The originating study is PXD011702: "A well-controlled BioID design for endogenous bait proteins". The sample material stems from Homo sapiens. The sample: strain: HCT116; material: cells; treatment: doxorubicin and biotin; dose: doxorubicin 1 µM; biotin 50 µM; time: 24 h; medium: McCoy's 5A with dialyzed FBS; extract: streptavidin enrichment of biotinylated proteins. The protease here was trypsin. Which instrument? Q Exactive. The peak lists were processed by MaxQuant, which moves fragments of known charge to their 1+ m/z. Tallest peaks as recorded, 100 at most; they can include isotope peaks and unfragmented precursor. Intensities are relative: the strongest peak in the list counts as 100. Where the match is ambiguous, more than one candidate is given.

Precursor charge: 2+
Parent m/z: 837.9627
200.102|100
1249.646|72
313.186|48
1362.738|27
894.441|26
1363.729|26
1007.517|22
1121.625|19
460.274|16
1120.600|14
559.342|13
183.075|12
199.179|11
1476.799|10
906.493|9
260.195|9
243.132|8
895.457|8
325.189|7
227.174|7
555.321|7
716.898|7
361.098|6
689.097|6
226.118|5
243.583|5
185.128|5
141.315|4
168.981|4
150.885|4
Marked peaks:
260.195 y2 +LK
460.274 y4 +EA
559.342 y5 +V
894.441 y7 +C[Cysteinyl]I
1007.517 y8 +L
1120.600 y9 +L
1249.646 y10 +E
1362.738 y11 +I
200.102 b2 +AQ
313.186 b3 +I
555.321 b5 +IE
183.075 b2-NH3
185.128 internal AL
199.179 internal II-CO
227.174 internal II
243.132 internal IE
Top candidate: AQIIELLC[Cysteinyl]IVEALK
Estimated confidence: fairly high, 90%
Theoretical neutral mass: 1673.9096 Da
Error: +0.7 ppm
Share of listed intensity explained: 77%
Bonds covered: 9 of 13
Taxon: Homo sapiens
Precursor neutral mass: 1673.911 Da